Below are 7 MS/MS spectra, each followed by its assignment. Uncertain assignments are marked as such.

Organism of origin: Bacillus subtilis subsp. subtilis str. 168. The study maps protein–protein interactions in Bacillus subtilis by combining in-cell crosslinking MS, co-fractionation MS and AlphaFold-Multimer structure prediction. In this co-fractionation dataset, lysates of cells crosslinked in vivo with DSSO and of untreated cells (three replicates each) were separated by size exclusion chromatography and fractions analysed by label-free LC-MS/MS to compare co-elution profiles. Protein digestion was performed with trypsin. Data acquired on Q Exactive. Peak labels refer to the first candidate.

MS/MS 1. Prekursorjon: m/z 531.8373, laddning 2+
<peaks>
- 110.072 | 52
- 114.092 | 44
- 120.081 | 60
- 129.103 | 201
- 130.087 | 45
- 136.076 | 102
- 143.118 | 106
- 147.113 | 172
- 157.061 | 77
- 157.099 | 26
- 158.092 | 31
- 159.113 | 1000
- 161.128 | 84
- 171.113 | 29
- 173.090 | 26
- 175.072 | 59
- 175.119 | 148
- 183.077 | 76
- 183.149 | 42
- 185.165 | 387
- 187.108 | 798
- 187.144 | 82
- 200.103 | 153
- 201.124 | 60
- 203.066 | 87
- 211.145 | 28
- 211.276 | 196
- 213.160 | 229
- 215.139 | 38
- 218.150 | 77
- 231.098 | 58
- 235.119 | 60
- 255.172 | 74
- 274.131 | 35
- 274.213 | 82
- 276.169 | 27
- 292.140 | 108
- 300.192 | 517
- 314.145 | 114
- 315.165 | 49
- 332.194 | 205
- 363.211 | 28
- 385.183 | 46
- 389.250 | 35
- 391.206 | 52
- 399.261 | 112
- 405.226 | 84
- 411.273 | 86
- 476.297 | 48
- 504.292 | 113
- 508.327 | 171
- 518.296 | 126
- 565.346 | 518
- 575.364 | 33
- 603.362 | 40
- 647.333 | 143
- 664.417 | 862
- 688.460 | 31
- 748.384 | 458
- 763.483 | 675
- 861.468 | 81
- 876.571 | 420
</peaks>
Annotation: none
Proposed peptides: unassigned
Observed mass: 1061.660 Da

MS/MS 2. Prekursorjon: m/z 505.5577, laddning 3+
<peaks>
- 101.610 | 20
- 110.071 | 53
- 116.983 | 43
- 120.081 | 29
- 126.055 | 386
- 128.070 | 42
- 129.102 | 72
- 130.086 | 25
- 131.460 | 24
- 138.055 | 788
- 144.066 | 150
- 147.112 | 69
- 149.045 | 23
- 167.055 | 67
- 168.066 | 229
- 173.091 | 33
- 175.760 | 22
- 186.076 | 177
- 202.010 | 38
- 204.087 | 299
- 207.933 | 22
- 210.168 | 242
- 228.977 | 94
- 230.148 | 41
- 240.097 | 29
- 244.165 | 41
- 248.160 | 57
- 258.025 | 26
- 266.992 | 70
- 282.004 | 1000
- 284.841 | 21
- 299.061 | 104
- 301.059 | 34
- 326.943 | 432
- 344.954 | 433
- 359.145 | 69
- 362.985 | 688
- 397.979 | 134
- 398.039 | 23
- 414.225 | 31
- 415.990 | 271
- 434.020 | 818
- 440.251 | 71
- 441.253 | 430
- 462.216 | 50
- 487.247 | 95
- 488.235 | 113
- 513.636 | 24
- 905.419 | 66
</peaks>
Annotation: none
Proposed peptides: no reliable match
Observed mass: 1513.651 Da

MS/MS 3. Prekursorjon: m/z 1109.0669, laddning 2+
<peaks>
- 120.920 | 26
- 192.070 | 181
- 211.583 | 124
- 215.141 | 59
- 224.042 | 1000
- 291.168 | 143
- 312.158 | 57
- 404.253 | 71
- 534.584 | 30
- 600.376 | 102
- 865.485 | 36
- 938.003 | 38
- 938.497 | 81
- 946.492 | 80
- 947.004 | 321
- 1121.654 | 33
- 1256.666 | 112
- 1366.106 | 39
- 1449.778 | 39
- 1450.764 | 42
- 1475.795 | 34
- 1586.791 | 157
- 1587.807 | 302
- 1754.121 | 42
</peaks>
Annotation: none
Proposed peptides: unassigned
Observed mass: 2216.119 Da

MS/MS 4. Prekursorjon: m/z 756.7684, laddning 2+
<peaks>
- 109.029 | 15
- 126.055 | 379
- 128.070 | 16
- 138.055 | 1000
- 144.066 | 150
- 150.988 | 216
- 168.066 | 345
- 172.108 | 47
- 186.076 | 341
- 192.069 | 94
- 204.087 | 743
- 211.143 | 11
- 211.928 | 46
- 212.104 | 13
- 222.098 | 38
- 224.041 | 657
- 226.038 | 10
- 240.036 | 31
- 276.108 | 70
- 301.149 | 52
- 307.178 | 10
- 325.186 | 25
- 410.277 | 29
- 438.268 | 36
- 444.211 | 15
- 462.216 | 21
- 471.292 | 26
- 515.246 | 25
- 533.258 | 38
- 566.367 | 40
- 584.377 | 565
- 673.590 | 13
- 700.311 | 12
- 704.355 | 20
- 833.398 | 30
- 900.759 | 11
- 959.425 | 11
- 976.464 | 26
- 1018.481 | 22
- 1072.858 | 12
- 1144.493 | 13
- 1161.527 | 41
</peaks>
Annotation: none
Proposed peptides: no confident match
Observed mass: 1511.522 Da

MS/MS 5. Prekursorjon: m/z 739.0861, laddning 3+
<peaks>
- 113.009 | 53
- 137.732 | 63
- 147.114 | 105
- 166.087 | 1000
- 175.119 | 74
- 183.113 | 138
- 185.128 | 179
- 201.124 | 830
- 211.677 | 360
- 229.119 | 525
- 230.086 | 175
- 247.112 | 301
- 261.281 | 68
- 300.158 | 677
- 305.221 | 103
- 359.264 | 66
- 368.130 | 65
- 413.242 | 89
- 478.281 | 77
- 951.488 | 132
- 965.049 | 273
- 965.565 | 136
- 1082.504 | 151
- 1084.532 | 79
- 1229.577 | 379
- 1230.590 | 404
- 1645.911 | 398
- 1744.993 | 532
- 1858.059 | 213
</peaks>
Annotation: none
Proposed peptides: no peptide assigned
Observed mass: 2214.236 Da

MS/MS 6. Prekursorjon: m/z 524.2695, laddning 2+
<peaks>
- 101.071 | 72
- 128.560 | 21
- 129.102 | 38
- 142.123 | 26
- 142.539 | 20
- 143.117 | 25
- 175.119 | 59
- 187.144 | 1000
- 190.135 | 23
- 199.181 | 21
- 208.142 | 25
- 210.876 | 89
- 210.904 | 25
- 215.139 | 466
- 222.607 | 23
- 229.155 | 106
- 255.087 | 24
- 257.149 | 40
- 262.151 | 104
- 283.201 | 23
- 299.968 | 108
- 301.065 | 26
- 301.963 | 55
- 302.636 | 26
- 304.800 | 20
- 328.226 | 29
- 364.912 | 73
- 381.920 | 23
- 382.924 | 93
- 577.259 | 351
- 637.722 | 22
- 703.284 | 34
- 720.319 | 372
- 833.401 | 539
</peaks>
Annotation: none
Proposed peptides: unknown
Observed mass: 1046.524 Da

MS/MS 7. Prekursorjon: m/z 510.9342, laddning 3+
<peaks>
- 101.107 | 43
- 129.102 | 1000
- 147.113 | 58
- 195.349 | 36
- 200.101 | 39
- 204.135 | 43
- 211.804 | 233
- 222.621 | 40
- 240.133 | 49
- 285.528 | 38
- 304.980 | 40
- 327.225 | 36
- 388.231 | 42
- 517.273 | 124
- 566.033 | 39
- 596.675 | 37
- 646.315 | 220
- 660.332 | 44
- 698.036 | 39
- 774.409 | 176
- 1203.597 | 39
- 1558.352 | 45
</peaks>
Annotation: none
Proposed peptides: none found
Observed mass: 1529.781 Da